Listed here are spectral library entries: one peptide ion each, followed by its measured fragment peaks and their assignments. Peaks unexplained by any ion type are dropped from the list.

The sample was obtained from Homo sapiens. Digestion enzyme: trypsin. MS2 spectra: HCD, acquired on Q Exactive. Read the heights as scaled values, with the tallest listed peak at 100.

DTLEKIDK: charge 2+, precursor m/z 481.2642
102.055: 6% imm(E)
129.102: 58% y1-H2O
130.086: 26% y1-NH3
147.113: 39% y1
187.144: 23% internal TL-CO
189.087: 86% a2
197.128: 4% internal TL-H2O
199.071: 18% b2-H2O
215.139: 13% internal TL
217.082: 55% b2
240.134: 15% internal EK-H2O
243.134: 8% internal LE
244.129: 4% y2-H2O
258.145: 9% internal EK
262.140: 32% y2
312.155: 26% b3-H2O
330.166: 7% b3
353.217: 6% internal LEK-H2O
357.213: 12% y3-H2O
371.229: 21% internal LEK
373.226: 32% y6++
375.223: 31% y3
414.744: 6% y7-H2O++
423.750: 31% y7++
441.196: 3% b4-H2O
459.208: 9% b4
472.257: 22% precursor-H2O++
484.312: 17% internal LEKI
485.309: 10% y4-H2O
486.256: 13% internal EKID
503.318: 40% y4
614.350: 31% y5-H2O
632.360: 93% y5
682.377: 5% b6-H2O
700.388: 10% b6
727.434: 8% y6-H2O
745.444: 100% y6
797.400: 5% b7-H2O
815.414: 13% b7
846.488: 4% y7
Certainty: 0.99

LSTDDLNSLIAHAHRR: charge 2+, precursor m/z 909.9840
110.071: 7% imm(H)
112.087: 5% imm(R-NH3)
175.119: 47% y1
514.215: 5% b5-H2O
522.289: 8% y4-NH3
530.810: 5% y9++
532.225: 5% b5
587.831: 6% y10++
635.861: 8% y11-NH3++
644.372: 95% y11++
659.348: 12% y5-NH3
676.374: 5% y5
693.375: 12% y12-NH3++
701.885: 68% y12++
730.384: 13% y6-NH3
747.412: 5% y6
750.889: 6% y13-NH3++
759.402: 5% y13++
809.925: 5% y14++
810.421: 6% y14++ M+1
843.470: 7% y7-NH3
860.492: 5% y7
900.976: 47% precursor-H2O++
901.472: 100% precursor-NH3++
1043.588: 4% y9-NH3
1157.624: 7% y10-NH3
1280.654: 6% b12
1351.681: 4% b13
1488.749: 4% b14
1644.838: 12% b15
1645.850: 13% b15 M+1
Certainty: 0.99

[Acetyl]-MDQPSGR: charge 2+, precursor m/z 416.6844
101.071: 17% imm(Q)
104.053: 48% imm(M)
112.087: 12% imm(R-NH3)
146.063: 61% a1
158.092: 17% y1-NH3
174.058: 57% b1
175.119: 100% y1
208.617: 9% y4++
232.141: 13% y2
263.641: 12% y5-H2O++
289.085: 17% b2
302.147: 8% y3-NH3
319.172: 16% y3
398.217: 10% y4-H2O
399.200: 23% y4-NH3
526.273: 9% y5-H2O
527.257: 37% y5-NH3
544.281: 26% y5
659.309: 52% y6
Certainty: 0.99

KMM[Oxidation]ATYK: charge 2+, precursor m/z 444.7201
101.108: 4% a1
129.102: 100% y1-H2O
130.086: 32% y1-NH3
136.076: 26% imm(Y)
147.113: 46% y1
243.116: 4% b2-NH3
292.165: 3% y2-H2O
310.176: 13% y2
350.120: 3% internal MM[Oxidation]A
411.223: 7% y3
412.720: 10% precursor-CH4SO++
436.203: 8% precursor-NH3++
451.168: 4% internal MM[Oxidation]AT
461.187: 4% b4-NH3
478.214: 3% b4
482.260: 8% y4
515.263: 4% b5-CH4SO
561.252: 6% b5-H2O
562.235: 3% b5-NH3
565.297: 20% y5-CH4SO
579.262: 5% b5
629.295: 12% y5
678.326: 7% b6-CH4SO
696.337: 38% y6-CH4SO
714.328: 3% a6
724.312: 3% b6-H2O
742.325: 5% b6
760.335: 24% y6
Certainty: 0.99